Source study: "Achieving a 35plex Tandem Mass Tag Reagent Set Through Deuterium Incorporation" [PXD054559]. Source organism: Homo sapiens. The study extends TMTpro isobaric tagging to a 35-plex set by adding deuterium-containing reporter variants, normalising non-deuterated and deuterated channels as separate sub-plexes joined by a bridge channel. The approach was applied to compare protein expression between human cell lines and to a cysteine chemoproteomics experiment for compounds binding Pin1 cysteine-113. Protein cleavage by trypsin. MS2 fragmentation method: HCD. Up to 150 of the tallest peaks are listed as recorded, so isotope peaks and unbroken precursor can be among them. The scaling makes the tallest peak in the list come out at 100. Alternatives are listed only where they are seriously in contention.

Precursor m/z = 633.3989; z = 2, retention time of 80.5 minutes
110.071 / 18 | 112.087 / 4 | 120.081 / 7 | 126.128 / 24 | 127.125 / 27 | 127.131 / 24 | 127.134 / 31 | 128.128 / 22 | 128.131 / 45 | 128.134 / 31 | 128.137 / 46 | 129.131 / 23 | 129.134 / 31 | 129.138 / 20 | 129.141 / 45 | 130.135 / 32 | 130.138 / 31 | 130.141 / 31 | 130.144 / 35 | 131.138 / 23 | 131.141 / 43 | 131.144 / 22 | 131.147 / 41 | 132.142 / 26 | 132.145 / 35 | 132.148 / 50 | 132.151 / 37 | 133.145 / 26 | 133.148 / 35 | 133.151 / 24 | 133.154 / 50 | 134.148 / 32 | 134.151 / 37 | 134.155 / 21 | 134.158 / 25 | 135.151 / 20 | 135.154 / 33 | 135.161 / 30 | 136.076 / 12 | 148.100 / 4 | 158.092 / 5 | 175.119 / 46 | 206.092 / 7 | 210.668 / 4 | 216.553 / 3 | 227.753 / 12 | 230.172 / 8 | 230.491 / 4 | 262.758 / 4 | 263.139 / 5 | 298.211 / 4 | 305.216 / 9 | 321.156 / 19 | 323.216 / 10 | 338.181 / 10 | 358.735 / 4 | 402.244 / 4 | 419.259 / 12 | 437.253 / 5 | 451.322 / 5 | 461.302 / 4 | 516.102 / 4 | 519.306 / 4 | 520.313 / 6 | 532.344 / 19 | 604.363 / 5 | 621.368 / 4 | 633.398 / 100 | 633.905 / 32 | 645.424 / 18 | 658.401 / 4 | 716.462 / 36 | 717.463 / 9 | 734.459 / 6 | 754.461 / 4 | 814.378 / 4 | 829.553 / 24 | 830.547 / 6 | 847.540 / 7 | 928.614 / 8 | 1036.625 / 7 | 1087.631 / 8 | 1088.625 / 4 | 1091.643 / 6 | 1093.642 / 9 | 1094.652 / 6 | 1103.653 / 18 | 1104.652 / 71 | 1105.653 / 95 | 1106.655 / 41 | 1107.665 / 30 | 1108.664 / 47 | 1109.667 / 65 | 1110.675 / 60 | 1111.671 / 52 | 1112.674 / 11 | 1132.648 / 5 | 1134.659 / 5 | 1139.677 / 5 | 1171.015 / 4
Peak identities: y1 at 175.119 | y2 at 338.181 | y3 at 437.253 | y5 at 621.368 | y6 at 734.459 | y7 at 847.540 | b1 at 419.259 | b2 at 532.344 | b3 at 645.424 | b4 at 716.462 | b5 at 829.553 | b6 at 928.614 | y1-NH3 at 158.092 | y2-NH3 at 321.156 | precursor 2+ at 633.398 | ILA internal at 298.211 | Imm-R-NH3 at 112.087 | Imm-Y at 136.076 | whole tag at 305.216 | tag reporter at 126.128 | tag reporter at 127.125 | tag reporter at 127.131 | tag reporter at 127.134 | tag reporter at 128.128 | tag reporter at 128.131 | tag reporter at 128.134 | tag reporter at 128.137 | tag reporter at 129.131 | tag reporter at 129.134 | tag reporter at 129.138 | tag reporter at 129.141 | tag reporter at 130.135 | tag reporter at 130.138 | tag reporter at 130.141 | tag reporter at 130.144 | tag reporter at 131.138 | tag reporter at 131.141 | tag reporter at 131.144 | tag reporter at 131.147 | tag reporter at 132.142 | tag reporter at 132.145 | tag reporter at 132.148 | tag reporter at 132.151 | tag reporter at 133.145 | tag reporter at 133.148 | tag reporter at 133.151 | tag reporter at 133.154 | tag reporter at 134.148 | tag reporter at 134.151 | tag reporter at 134.155 | tag reporter at 134.158 | tag reporter at 135.151 | tag reporter at 135.154 | tag reporter at 135.161 | precursor 2+ iso1 at 633.905 | b4 iso1 at 717.463
Peptide candidates:
* [TMTpro]-NILALVYR [confident, 99%]
Modified residues: a TMTpro tag on the N-terminus
Chemical formula: C53[13C]7H101N13[15N]2O14
Calculated monoisotopic mass: 1264.7828 Da
Precursor error: +0.4 ppm
Intensity explained: 68%
Measured neutral mass: 1264.783 Da
Termini: one end was not made by the enzyme